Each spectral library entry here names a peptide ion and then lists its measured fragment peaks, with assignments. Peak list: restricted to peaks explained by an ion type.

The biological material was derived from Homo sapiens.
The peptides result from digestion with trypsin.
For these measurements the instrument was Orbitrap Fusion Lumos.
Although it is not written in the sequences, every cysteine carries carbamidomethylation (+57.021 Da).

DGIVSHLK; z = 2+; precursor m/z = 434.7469
110.071 16 H immonium
129.102 16 y1-H2O
130.086 9 y1-NH3
145.060 7 a2
147.112 14 y1
173.055 10 b2
258.145 10 a3
260.196 14 y2
286.139 19 b3
306.154 13 int. VSH-H2O
324.165 40 int. VSH
338.181 20 int. SHL
397.255 19 y3
437.249 22 int. IVSH
484.287 49 y4
565.344 5 y5-H2O
583.355 100 y5
696.435 6 y6
753.460 4 y7
Match probability: 0.99

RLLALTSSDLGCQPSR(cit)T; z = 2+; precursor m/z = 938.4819
157.096 6 int. PS-CO
185.091 17 int. PS
245.124 4 int. SR(cit)
260.123 16 y2-NH3
277.151 5 y2
289.096 6 int. CQ
324.168 8 int. PSR(cit)-H2O
342.177 19 int. PSR(cit)
346.119 5 int. GCQ
347.156 5 y3-NH3
383.276 8 b3
443.170 5 int. GCQP
444.208 49 y4-NH3
454.313 10 b4
461.235 43 y4
539.404 7 a5
567.398 21 b5
668.444 13 b6
755.473 7 b7
842.507 5 b8
957.534 75 b9
1070.618 32 b10
1127.638 27 b11
1259.673 16 a12
1287.671 32 b12
1387.730 76 a13
1415.728 100 b13
Match probability: 0.90

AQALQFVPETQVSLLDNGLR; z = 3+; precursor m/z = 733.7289
199.107 11 int. PE-CO
200.102 10 b2
227.103 17 int. PE
271.139 23 b3
384.225 14 b4
456.207 19 int. PETQ
459.266 38 y4
512.278 15 b5
555.274 12 int. PETQV
574.298 28 y5
687.378 43 y6
758.420 29 b7
800.456 19 y7
887.492 100 y8
986.555 40 y9
Match probability: 0.99

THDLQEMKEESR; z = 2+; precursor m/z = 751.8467
175.118 26 y1
239.113 75 b2
262.150 18 y2
354.140 44 b3
357.175 19 int. DLQ
467.224 19 b4
701.327 19 y11^2
779.369 18 y6
908.412 40 y7
1036.471 39 y8
1149.556 38 y9
1264.581 100 y10
Match probability: 0.99